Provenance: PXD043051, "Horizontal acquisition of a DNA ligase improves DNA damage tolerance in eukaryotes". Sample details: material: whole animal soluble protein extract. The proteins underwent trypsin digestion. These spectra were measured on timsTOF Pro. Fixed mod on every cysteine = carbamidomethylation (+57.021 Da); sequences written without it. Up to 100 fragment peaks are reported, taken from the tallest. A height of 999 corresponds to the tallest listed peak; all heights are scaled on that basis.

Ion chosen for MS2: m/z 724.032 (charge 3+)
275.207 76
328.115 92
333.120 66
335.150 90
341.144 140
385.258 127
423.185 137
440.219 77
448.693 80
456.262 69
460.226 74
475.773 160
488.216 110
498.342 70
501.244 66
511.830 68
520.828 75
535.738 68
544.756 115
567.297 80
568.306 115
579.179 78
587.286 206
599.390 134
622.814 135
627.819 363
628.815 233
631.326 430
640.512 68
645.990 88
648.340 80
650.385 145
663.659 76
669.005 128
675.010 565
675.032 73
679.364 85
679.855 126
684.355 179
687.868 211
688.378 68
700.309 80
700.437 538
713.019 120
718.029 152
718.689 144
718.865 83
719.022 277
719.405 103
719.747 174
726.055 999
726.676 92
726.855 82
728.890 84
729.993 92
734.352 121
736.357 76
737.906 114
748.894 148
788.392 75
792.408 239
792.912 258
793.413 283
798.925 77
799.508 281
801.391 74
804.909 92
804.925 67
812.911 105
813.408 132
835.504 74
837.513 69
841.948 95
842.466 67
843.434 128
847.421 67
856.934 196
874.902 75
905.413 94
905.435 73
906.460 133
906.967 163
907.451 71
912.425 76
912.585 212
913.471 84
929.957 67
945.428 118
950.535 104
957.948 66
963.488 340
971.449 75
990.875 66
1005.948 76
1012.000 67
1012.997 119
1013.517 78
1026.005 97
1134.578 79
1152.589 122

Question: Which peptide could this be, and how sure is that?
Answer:
  FPNEVFGNISDDGKDFIKK [99%]

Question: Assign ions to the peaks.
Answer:
275.207,y2
650.385,y5
835.504,y7
950.535,y8
475.773,y8^2+
1152.589,y10
718.865,y13^2+
792.408,y14^2+
841.948,y15^2+
906.460,y16^2+
963.488,y17^2+
1012.000,y18^2+
675.010,y18^3+
488.216,b4
587.286,b5
734.352,b6
905.413,b8
1134.578,y10-18
718.029,precursor-18^3+
792.912,y14^2+ 13C
793.413,y14^2+ 13C2
906.967,y16^2+ 13C